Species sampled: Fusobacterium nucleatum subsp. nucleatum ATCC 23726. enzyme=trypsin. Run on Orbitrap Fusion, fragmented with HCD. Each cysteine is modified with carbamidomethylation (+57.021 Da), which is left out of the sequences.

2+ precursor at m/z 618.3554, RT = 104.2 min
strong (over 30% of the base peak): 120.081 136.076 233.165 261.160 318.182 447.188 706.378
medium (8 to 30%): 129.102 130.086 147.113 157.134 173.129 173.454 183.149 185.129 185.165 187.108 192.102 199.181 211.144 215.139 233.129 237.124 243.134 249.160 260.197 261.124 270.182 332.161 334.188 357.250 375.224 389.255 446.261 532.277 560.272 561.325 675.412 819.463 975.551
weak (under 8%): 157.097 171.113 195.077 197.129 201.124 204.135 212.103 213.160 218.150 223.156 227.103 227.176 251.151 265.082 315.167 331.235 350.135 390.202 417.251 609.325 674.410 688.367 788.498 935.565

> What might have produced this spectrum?
FLGVLPYADLK
Certainty: 0.99

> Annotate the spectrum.
147.113 -> y1; 260.197 -> y2; 375.224 -> y3; 446.261 -> y4; 609.325 -> y5; 706.378 -> y6; 819.463 -> y7; 975.551 -> y9; 261.160 -> b2; 318.182 -> b3; 417.251 -> b4; 129.102 -> y1-H2O; 130.086 -> y1-NH3; 688.367 -> y6-H2O; 233.165 -> a2; 389.255 -> a4; 157.097 -> int. GV; 171.113 -> int. LG; 183.149 -> int. LP-CO; 185.165 -> int. VL-CO; 211.144 -> int. LP; 213.160 -> int. VL; 233.129 -> int. PY-CO; 261.124 -> int. PY; 270.182 -> int. LGV; 332.161 -> int. PYA; 350.135 -> int. YAD; 447.188 -> int. PYAD; 560.272 -> int. PYADL; 120.081 -> imm(F); 136.076 -> imm(Y)